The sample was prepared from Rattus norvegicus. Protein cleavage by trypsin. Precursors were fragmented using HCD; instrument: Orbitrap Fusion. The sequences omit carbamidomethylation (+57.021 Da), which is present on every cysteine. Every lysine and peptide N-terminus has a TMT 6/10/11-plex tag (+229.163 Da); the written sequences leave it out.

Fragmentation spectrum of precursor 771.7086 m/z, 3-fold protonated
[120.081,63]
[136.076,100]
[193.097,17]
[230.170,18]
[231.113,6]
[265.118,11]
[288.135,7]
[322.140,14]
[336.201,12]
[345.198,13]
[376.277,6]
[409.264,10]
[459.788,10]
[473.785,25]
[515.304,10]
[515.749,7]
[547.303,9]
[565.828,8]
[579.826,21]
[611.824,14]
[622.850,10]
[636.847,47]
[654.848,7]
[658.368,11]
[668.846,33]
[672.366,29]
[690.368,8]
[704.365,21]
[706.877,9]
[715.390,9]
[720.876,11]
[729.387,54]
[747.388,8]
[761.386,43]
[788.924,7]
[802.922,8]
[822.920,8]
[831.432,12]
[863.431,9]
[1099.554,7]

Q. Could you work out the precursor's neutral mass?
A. The expression (m/z − 1.00728) × 3 evaluates to 2312.104 Da.

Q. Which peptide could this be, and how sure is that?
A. TKEEM(ox)ENANFGFTGYT
Probability correct: 99%

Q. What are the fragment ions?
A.
409.264 → b3²⁺
473.785 → b4²⁺
547.303 → b5²⁺
611.824 → b6²⁺
668.846 → b7²⁺
704.365 → b8²⁺
761.386 → b9²⁺
863.431 → b11²⁺
265.118 → y2-H2O
322.140 → y3-H2O
120.081 → imm F
136.076 → imm Y
230.170 → tag ion

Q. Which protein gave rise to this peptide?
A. NADH dehydrogenase [ubiquinone] 1 alpha subcomplex subunit 13 (rCG_38845, A6KAA4), residues 95 to 110 (other genes whose proteins hold it: 1).

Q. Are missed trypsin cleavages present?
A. 1, C-terminal to K2.